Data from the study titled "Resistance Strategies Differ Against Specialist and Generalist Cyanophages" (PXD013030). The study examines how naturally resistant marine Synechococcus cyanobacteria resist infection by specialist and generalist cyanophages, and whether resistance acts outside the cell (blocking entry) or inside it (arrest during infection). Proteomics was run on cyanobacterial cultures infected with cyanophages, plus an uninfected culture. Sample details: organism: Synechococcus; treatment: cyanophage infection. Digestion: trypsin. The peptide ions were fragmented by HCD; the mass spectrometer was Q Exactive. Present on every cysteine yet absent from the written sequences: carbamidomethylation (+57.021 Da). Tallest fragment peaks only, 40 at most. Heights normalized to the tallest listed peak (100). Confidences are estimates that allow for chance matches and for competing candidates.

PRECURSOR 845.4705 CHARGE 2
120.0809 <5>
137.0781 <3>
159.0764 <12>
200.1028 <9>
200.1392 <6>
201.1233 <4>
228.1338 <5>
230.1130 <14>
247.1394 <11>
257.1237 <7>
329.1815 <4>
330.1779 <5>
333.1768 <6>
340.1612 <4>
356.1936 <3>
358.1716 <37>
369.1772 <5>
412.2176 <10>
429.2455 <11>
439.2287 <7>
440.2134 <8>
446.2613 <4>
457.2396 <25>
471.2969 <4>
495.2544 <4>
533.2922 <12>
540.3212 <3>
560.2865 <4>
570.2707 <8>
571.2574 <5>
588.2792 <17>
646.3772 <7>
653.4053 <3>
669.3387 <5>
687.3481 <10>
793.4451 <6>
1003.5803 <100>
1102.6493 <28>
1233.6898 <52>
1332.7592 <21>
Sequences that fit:
1. TGAQVMVPLFLSIGEK [0.75]
2. TGAQVMVPLFISIGEK [0.15]
Measured neutral mass: 1688.926 Da
Annotation under the best match: 120.0809 F immonium, 159.0764 b2, 200.1028 int. AQ, 200.1392 int. QV-28, 201.1233 int. LS, 228.1338 int. QV, 230.1130 b3, 257.1237 int. GAQ, 330.1779 a4, 333.1768 y3, 340.1612 b4-18, 356.1936 int. GAQV, 358.1716 b4, 429.2455 a5, 439.2287 b5-18, 440.2134 b5-17, 446.2613 y4, 457.2396 b5, 471.2969 int. PLFL, 533.2922 y5, 560.2865 a6, 570.2707 b6-18, 571.2574 b6-17, 588.2792 b6, 646.3772 y6, 669.3387 b7-18, 687.3481 b7, 793.4451 y7, 1003.5803 y9, 1102.6493 y10, 1233.6898 y11, 1332.7592 y12